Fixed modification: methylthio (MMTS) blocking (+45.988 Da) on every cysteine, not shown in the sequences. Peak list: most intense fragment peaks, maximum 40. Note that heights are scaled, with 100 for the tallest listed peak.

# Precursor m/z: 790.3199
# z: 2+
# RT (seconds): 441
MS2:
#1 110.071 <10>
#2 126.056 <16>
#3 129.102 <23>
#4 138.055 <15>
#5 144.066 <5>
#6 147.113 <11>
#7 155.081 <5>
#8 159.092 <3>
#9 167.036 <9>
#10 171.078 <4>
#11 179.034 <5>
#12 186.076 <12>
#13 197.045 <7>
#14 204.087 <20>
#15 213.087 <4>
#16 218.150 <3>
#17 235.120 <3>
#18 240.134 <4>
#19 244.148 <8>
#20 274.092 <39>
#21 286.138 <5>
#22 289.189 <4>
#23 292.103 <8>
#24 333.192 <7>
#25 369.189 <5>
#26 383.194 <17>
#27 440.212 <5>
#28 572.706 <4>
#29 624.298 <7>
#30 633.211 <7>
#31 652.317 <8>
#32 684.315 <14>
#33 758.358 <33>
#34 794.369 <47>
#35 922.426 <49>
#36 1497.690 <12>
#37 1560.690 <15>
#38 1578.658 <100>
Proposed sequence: RPDCDSPESEEAAK [90%]
Chemical formula: C61H98N18O27S2; Theoretical neutral mass: 1578.6290 Da; Mass error: -2.4 ppm; Intensity explained: 10%; From protein: Fetuin-B (EOD39_11006, A0A662YSS8)
Matched peaks:
  129.102 y1-H2O
  147.113 y1
  218.150 y2
  289.189 y3
  369.189 b3
  572.706 b10-H2O²⁺
  633.211 b5

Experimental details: Source species: Acipenser baerii. Seminal plasma by double centrifugation, 3 kDa concentration; TCEP reduction, MMTS alkylation, trypsin digestion, HLB desalting; Evosep One with C18 column, Orbitrap Exploris 480 DDA HCD, four MS1 ranges (350-600, 600-800, 800-1400, 350-1400 m/z). Experimental condition: material: seminal plasma; treatment: LH-RH injection. Cleavage enzyme: trypsin. Instrument for these spectra: Orbitrap Exploris 480.